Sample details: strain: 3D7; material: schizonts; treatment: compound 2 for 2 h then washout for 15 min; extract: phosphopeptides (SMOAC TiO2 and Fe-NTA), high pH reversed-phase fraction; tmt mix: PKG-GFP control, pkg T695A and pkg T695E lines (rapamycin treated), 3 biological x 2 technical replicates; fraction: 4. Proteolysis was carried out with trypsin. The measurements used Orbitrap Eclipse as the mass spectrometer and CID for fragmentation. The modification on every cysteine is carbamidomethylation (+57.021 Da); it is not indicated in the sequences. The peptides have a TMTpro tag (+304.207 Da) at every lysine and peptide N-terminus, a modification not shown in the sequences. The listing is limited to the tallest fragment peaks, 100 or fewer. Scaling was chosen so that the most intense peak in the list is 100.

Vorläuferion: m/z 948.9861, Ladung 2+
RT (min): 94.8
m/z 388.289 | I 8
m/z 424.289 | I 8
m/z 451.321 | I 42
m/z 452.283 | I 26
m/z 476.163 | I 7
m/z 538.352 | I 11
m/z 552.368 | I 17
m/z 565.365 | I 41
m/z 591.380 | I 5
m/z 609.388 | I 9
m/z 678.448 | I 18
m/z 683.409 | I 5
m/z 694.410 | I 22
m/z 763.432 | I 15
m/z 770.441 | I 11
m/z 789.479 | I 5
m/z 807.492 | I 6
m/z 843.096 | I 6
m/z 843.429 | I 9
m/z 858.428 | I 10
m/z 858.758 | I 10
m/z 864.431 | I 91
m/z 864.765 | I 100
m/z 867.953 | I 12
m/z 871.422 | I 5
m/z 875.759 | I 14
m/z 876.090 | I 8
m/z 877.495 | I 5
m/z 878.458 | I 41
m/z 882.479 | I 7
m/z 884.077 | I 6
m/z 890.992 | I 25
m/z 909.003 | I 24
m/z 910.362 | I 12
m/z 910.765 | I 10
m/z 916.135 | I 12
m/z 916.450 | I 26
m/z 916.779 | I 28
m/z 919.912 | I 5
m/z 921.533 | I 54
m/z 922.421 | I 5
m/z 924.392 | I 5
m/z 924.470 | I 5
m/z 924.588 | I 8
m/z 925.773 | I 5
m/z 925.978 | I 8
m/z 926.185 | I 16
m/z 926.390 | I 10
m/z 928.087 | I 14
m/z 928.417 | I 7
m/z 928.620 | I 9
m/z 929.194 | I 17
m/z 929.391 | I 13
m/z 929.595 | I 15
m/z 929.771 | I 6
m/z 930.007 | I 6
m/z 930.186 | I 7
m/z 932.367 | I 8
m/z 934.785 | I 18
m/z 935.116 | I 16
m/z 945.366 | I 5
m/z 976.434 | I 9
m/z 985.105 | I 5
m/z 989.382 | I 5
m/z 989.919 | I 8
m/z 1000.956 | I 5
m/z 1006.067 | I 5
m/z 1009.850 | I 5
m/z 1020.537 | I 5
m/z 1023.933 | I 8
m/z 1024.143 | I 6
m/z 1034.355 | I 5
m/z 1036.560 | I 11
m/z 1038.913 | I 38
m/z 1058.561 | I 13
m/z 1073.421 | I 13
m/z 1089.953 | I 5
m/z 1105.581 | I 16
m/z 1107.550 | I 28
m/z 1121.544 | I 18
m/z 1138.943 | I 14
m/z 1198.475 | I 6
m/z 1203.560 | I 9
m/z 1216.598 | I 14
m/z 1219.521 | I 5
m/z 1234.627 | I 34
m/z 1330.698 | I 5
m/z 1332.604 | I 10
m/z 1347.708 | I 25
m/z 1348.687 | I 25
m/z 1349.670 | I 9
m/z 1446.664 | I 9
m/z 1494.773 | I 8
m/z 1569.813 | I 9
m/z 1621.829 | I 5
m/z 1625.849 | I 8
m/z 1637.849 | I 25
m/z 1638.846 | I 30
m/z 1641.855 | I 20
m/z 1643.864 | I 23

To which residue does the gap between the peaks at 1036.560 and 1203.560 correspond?
It works out to 167.000, which fits serine (S) with phosphorylation (residue mass 166.998).

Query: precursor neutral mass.
1895.958 Da, where the mass equals 2 times (m/z − 1.00728).

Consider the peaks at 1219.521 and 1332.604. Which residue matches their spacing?
Delta = 113.083; match: leucine or isoleucine (L/I) (residue mass 113.084).

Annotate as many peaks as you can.
y1 +K (451.32) | y3 +IN (678.45) | y4 +E (807.49) | y5 +N (921.53) | y6 +D (1036.56) | y7 +S[Phospho] (1203.56) | b1 +F (452.28) | b2 +L (565.37) | b3 +E (694.41) | b5 +S[Phospho]D (976.43) | b7 +NE (1219.52) | b8 +I (1332.60) | y4-H2O (789.48) | y7-H3PO4 (1105.58) | y9-H3PO4 (1347.71) | b4-H3PO4 (763.43) | b5-H3PO4 (878.46) | b7-H3PO4 (1121.54) | b8-H3PO4 (1234.63) | a1 (424.29)

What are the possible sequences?
FLES[Phospho]DNEINK
ID confidence: secure, 99%

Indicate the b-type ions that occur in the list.
b1, b2, b3, b5, b7 and b8.

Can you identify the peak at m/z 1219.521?
m/z: 1219.521 | Ion: b7 | Description: the first 7 residues (FLESDNE), charge 1+